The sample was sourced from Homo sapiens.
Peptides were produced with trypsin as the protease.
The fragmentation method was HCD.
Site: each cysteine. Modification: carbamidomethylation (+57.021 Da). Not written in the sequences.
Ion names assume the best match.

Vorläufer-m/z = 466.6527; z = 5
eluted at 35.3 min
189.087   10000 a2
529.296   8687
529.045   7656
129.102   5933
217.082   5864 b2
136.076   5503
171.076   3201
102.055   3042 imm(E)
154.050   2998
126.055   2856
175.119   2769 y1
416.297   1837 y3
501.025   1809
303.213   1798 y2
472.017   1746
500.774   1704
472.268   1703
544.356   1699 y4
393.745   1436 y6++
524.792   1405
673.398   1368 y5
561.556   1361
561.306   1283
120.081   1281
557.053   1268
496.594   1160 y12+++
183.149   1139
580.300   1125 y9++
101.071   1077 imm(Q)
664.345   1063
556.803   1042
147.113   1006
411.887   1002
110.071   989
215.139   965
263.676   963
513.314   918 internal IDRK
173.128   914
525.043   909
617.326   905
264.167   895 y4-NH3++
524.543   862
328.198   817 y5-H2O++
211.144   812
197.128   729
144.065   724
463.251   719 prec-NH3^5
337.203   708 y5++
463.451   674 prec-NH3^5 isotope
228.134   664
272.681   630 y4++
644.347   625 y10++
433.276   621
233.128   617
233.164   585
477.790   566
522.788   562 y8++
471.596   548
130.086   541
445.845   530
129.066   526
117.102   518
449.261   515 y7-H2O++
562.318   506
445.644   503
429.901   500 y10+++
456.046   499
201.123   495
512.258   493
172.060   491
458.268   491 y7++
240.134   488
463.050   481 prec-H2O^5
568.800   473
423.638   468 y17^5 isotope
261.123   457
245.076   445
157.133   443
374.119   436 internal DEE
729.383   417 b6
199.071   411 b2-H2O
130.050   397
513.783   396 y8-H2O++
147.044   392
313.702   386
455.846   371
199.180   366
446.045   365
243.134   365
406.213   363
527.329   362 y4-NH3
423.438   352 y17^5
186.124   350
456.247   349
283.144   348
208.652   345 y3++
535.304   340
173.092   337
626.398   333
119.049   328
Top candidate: SEIDRKIAEKDEEIEQLKR, 99%
PTMs: none
Precursor error: -0.6 ppm
Organism: Homo sapiens
Stretches of unproven order: S1-E2, I3-K6, A8-E9